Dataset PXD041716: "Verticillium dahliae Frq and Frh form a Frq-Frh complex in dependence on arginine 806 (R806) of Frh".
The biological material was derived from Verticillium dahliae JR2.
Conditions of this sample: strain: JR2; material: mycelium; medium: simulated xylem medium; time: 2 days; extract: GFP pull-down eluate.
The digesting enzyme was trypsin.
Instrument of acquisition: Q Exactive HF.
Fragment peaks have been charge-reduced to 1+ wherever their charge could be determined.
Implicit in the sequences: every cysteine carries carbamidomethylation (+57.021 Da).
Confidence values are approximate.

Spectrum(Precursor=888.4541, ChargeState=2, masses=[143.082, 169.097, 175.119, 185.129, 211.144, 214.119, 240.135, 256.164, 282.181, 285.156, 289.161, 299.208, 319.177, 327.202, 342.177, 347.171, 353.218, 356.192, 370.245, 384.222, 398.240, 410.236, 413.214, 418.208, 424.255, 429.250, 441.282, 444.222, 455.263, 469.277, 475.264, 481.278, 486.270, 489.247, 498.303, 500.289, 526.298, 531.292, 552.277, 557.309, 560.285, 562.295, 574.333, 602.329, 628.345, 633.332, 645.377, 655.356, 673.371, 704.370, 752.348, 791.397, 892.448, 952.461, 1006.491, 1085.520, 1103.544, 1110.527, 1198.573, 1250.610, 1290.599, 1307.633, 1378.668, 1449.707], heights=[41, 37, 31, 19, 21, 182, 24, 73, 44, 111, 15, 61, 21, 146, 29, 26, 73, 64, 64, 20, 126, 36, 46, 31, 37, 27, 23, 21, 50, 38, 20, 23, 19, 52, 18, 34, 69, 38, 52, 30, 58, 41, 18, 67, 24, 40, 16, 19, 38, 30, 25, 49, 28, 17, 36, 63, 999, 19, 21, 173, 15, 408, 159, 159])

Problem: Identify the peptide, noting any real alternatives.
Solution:
  AAALAAGFPNTSAASSVNR	very high

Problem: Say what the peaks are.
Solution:
143.082	b2
175.119	y1
185.129	internal-AL
214.119	b3
256.164	internal-AAL
289.161	y2
299.208	a4
327.202	b4
347.171	internal-AAGF
370.245	a5
398.240	b5
441.282	a6
469.277	b6
475.264	y4
498.303	a7
526.298	b7
552.277	y11^2
562.295	y5
633.332	y6
655.356	b8-H2O
673.371	b8
704.370	y7
791.397	y8
892.448	y9
1006.491	y10
1103.544	y11
1250.610	y12
1290.599	y13-NH3
1307.633	y13
1378.668	y14
1449.707	y15

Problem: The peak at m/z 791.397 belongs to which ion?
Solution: m/z 791.397 is identified as y8, representing the last 8 residues (SAASSVNR), charge 1+.

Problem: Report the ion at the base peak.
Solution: Ion y11 is the peak at m/z 1103.544: the last 11 residues (PNTSAASSVNR), charge 1+.

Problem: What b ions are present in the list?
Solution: b2, b3, b4, b5, b6, b7 and b8.

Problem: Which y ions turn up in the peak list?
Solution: y1, y2, y4, y5, y6, y7, y8, y9, y10, y11, y12, y13, y14 and y15.